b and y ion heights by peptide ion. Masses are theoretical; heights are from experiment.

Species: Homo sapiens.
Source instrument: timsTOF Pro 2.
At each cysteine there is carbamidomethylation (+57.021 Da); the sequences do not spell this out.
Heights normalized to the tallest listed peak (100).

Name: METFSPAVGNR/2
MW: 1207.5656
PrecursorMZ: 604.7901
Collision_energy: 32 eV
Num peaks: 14
261.09 31 b2
346.18 55 y3
362.14 63 b3
445.25 44 y4
509.21 14 b4
516.29 48 y5
596.24 19 b5
613.34 92 y6
693.29 17 b6
700.37 100 y7
847.44 68 y8
863.40 24 b8
948.49 33 y9
1077.53 20 y10

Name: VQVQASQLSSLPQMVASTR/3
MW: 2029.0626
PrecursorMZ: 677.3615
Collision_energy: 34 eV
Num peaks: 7
276.17 26 y2
445.23 100 y8++
613.33 53 b6
664.34 70 y6
741.39 36 b7
854.47 46 b8
889.46 48 y8

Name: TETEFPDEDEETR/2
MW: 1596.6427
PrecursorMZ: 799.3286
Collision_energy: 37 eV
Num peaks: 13
231.10 40 b2
332.15 77 b3
405.21 56 y3
461.19 47 b4
534.25 43 y4
608.26 77 b5
649.28 50 y5
778.32 30 y6
893.35 37 y7
990.40 100 y8
1137.47 36 y9
1266.51 39 y10
1367.56 18 y11

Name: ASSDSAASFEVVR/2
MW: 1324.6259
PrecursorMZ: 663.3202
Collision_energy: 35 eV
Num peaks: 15
274.19 100 y2
361.14 39 b4
373.26 77 y3
448.17 89 b5
502.30 71 y4
519.20 52 b6
590.24 57 b7
649.37 70 y5
736.40 95 y6
807.44 88 y7
878.47 94 y8
965.51 33 y9
1080.53 56 y10
1151.52 19 b12
1167.56 35 y11

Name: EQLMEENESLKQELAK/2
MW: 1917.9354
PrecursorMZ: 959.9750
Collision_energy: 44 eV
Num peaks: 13
258.11 75 b2
331.23 100 y3
371.19 39 b3
588.34 49 y5
631.28 77 b5
716.43 38 y6
760.32 12 b6
1003.40 13 b8
1045.59 45 y9
1090.44 31 b9
1159.63 31 y10
1288.67 62 y11
1417.72 56 y12

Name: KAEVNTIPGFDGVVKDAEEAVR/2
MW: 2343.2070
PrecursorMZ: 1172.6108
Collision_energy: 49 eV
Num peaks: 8
428.25 48 b4
643.34 100 b6
674.35 76 y6
756.43 57 b7
1016.54 54 y9
1057.57 31 b10
1172.59 13 b11
1172.63 69 y11